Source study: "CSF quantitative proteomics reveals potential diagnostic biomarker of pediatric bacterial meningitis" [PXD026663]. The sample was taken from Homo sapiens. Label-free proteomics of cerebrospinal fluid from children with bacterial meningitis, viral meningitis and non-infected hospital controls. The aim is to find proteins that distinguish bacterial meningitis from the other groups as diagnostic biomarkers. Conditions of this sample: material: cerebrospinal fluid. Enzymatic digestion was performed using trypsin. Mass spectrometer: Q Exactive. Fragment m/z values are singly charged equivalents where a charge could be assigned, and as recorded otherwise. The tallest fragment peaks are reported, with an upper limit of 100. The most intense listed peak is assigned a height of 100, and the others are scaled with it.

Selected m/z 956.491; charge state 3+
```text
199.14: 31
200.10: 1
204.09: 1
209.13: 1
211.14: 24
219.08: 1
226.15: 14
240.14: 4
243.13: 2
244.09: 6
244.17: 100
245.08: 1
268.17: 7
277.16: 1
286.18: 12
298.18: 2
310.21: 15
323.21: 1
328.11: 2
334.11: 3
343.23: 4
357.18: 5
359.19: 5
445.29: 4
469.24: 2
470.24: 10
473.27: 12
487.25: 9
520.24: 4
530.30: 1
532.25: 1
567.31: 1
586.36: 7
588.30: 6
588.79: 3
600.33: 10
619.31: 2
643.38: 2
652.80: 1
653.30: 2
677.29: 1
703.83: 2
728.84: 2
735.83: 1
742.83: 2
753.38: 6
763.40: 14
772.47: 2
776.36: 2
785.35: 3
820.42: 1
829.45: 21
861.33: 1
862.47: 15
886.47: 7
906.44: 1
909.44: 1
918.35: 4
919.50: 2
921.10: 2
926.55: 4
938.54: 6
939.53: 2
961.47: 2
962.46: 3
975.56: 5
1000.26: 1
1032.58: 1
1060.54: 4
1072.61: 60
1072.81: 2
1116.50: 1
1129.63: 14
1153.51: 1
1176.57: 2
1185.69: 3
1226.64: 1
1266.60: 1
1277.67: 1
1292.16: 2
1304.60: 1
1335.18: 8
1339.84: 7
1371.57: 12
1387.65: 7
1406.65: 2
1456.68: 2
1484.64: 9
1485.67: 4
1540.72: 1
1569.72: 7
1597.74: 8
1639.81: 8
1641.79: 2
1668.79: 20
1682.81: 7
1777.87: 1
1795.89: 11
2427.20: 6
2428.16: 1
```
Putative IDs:
  VVSMDENFH(+57.02)PLNELIPLVYIQDPK: 35%
  VVSMDENFHPLNE(+57.02)LIPLVYIQDPK: 15%
  VVSMDE(+57.02)NFHPLNELIPLVYIQDPK: 15%
  another sequence or form: 35%
The peaks do not settle the modification site.
Ion assignments (top candidate): 199.14 is b2, 211.14 is internal PL, 219.08 is internal SM, 226.15 is y2-H2O, 243.13 is internal EL, 244.09 is internal EN, 244.17 is y2, 245.08 is internal DE, 268.17 is b3-H2O, 277.16 is internal YI, 286.18 is b3, 310.21 is internal PLV, 334.11 is internal SMD, 357.18 is internal LNE, 359.19 is y3, 469.24 is y4-H2O, 473.27 is internal PLVY, 487.25 is y4, 520.24 is internal YIQD, 532.25 is b5, 567.31 is internal PLNEL, 586.36 is internal PLVYI, 600.33 is y5, 763.40 is y6, 776.36 is b13-H2O++, 785.35 is b13++, 862.47 is y7, 975.56 is y8, 1072.61 is y9, 1185.69 is y10, 1335.18 is y22++, 1569.72 is b13, 1682.81 is b14, 1777.87 is b15-H2O, 1795.89 is b15